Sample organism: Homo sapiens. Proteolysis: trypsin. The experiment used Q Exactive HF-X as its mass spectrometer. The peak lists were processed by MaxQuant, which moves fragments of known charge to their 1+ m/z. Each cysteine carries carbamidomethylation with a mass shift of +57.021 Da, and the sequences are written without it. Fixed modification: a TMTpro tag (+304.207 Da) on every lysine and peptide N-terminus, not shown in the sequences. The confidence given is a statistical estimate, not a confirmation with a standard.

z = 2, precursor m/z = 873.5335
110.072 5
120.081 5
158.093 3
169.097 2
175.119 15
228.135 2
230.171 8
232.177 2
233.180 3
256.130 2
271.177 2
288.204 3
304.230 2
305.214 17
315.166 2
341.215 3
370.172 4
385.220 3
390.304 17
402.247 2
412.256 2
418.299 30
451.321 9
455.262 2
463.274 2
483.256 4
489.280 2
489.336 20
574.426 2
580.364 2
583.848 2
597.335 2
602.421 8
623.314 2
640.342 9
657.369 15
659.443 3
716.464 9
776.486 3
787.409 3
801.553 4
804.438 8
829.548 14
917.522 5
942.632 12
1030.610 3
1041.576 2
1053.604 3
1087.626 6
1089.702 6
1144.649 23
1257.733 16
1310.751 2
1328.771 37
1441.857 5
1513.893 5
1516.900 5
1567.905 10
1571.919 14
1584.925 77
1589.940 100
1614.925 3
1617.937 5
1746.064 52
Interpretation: IALGGLLFPASNLR, secure
Molecular formula: C75[13C]7H137N19[15N]2O20; Precursor error: +0.0 ppm; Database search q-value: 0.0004; From protein: Sex hormone-binding globulin (SHBG, P04278); Taxon: Homo sapiens; Neutral mass: 1745.052 Da; Order taken from the database: P9-A10
Peak assignments: imm(F) = 120.081 | y1-NH3+ = 158.093 | internal PA = 169.097 | y1+ = 175.119 | internal NL = 228.135 | internal PAS = 256.130 | y2-NH3+ = 271.177 | y2+ = 288.204 | whole tag = 305.214 | internal SNL = 315.166 | internal PASN = 370.172 | y3-NH3+ = 385.220 | a1+ = 390.304 | y3+ = 402.247 | b1+ = 418.299 | internal PASNL = 483.256 | y4+ = 489.280 | b2+ = 489.336 | a3+ = 574.426 | b3+ = 602.421 | y6-NH3+ = 640.342 | y6+ = 657.369 | b4+ = 659.443 | b5+ = 716.464 | y7-NH3+ = 787.409 | a6+ = 801.553 | y7+ = 804.438 | b6+ = 829.548 | y8+ = 917.522 | b7+ = 942.632 | y9+ = 1030.610 | y10+ = 1087.626 | b8+ = 1089.702 | y11+ = 1144.649 | y12+ = 1257.733 | y13-H2O+ = 1310.751 | y13+ = 1328.771 | precursor+ = 1746.064